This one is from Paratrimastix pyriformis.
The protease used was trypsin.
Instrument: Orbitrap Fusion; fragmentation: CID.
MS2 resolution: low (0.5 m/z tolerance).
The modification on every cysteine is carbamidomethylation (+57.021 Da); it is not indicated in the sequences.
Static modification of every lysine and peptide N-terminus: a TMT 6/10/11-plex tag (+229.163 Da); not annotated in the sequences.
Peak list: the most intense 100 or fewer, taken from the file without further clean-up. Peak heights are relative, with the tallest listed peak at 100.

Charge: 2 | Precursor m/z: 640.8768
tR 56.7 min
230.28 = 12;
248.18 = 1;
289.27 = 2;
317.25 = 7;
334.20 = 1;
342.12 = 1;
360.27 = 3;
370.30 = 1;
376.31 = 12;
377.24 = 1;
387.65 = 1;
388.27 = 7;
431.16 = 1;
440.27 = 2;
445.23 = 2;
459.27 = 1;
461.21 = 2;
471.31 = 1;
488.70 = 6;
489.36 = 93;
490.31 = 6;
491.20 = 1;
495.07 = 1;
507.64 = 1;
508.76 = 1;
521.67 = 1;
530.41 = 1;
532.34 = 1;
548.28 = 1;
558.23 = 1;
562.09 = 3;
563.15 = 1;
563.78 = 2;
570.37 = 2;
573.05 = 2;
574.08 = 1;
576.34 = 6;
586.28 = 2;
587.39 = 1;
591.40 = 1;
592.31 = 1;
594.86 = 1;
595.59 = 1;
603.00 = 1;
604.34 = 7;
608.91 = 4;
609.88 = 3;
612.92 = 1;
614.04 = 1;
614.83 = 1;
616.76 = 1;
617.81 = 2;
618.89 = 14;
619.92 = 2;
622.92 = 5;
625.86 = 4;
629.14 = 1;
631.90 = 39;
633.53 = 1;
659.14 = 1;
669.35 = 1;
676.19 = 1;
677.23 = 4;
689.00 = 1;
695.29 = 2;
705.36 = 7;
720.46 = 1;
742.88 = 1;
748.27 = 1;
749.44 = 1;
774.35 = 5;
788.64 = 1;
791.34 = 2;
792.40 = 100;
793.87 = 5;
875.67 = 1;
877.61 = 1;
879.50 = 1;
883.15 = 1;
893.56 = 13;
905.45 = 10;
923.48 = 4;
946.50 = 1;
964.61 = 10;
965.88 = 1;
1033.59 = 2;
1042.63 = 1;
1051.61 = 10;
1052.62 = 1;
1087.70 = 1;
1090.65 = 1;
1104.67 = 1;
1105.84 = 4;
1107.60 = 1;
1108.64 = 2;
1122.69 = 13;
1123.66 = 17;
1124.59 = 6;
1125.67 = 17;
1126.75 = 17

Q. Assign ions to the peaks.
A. y1 = 376.31, y2 = 489.36, y3 = 604.34, y4 = 705.36, y6 = 893.56, y7 = 964.61, b1 = 317.25, b2 = 388.27, b4 = 576.34, b7 = 905.45, b6-H2O = 774.35, a1 = 289.27, a2 = 360.27, y5 or b6 = 792.40, precursor-H2O²⁺ = 631.90, y1 iso1 = 377.24, y2 iso1 = 490.31

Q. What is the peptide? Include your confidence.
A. SATSTDLK
Confidence in the match: secure
Could also be: -

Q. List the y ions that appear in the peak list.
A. y1, y2, y3, y4, y6 and y7.

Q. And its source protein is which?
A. PAS domain S-box protein (PAPYR_6182, A0ABQ8UHE1), residues 1089 to 1096.

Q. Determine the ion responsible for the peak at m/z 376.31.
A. The ion observed at m/z 376.31 is y1. It represents the last residue (K), charge 1+.